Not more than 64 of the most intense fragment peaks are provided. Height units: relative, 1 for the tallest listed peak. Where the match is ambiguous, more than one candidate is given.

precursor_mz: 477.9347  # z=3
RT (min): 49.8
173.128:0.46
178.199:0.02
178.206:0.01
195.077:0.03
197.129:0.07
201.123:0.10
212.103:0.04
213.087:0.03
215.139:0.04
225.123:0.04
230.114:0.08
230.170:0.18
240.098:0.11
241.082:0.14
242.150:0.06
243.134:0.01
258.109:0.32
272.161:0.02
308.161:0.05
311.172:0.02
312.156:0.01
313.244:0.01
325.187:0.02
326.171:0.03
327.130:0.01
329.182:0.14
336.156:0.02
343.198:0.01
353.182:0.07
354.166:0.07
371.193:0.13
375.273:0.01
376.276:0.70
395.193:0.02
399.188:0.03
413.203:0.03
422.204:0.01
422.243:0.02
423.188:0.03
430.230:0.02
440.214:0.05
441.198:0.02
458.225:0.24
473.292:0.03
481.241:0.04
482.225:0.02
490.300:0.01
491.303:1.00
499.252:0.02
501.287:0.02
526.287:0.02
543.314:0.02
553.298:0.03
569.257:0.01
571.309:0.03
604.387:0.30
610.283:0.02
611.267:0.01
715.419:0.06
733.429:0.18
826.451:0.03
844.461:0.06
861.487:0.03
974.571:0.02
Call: SIQEIQELDK(+229.16), probability 0.99
PTMs: a TMT 6/10/11-plex tag on K10 | Formula: C59[13C]4H107N14[15N]O22 | Calculated monoisotopic mass: 1430.7820 Da | Error: +0.2 ppm | Backbone bonds with an ion: 8 of 9 | Taxon: Mus musculus
Explained peaks: y2+ (491.303), y1+ (376.276), a2+ (173.128), internal QE (258.109), y3+ (604.387), b4+ (458.225), cleaved tag (230.170), y4+ (733.429), b3+ (329.182), internal IQE (371.193), internal QE-H2O (240.098), b2+ (201.123), internal QE-CO (230.114), internal IQE-H2O (353.182), internal IQ (242.150), y4-H2O+ (715.419), y5-NH3+ (844.461), b4-H2O+ (440.214), internal EI-CO (215.139), internal EI-H2O (225.123), b5+ (571.309), y5+ (861.487), y2-H2O+ (473.292), b5-H2O+ (553.298), y5-H2O++ (422.243), a4+ (430.230), b4-NH3+ (441.198), y6+ (974.571), b3-H2O+ (311.172), a5+ (543.314), internal QEIQ (499.252), b3-NH3+ (312.156), internal EI (243.134)

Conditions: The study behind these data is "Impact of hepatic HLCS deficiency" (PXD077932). The biological source of the sample is Mus musculus. Conditions of this sample: run type: fraction series; material: liver; genotype: Hlcs floxed; time: 24 h fasted; tmt mix: eGFP-injected control and iCre-injected Hlcs liver knockout; fraction: 7. Cleavage enzyme: trypsin. Acquired on Orbitrap Fusion Lumos with HCD.